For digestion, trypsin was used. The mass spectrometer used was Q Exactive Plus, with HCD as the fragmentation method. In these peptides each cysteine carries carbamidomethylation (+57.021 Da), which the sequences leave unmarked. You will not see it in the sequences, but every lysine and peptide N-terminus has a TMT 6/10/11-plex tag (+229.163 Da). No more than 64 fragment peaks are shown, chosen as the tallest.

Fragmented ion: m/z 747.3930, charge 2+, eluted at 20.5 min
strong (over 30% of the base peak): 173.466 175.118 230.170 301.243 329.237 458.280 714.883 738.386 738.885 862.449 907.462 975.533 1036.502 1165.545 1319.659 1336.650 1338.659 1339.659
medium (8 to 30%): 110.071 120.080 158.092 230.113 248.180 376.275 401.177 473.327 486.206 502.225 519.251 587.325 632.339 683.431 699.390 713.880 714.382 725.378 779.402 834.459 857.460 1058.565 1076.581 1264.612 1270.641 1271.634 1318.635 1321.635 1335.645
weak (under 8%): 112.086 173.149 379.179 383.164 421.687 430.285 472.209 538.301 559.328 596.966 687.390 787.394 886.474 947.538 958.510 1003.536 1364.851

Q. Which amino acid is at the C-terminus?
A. R, arginine.

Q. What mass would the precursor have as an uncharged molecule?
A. 1492.771 Da, calculated as (m/z − 1.00728) × 2.

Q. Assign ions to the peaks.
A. imm(R-17) (112.086); imm(F) (120.080); y1-17 (158.092); y1 (175.118); int. TQ (230.113); cleaved tag (230.170); a1 (301.243); b1 (329.237); y3-17 (401.177); a2 (430.285); b2 (458.280); y4-17 (502.225); y4 (519.251); a3 (559.328); b3 (587.325); y5 (632.339); precursor-18^2 (738.386); precursor-17^2 (738.885); y6 (779.402); a5 (834.459); b5 (862.449); y7 (907.462); a6 (947.538); b6-17 (958.510); b6 (975.533); y8 (1036.502); b7-18 (1058.565); b7 (1076.581); y9 (1165.545); b9 (1319.659)

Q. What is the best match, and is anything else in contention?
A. VEEQFLTQDR (prob. 99%)

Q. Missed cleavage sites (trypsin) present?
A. Missed cleavages: none.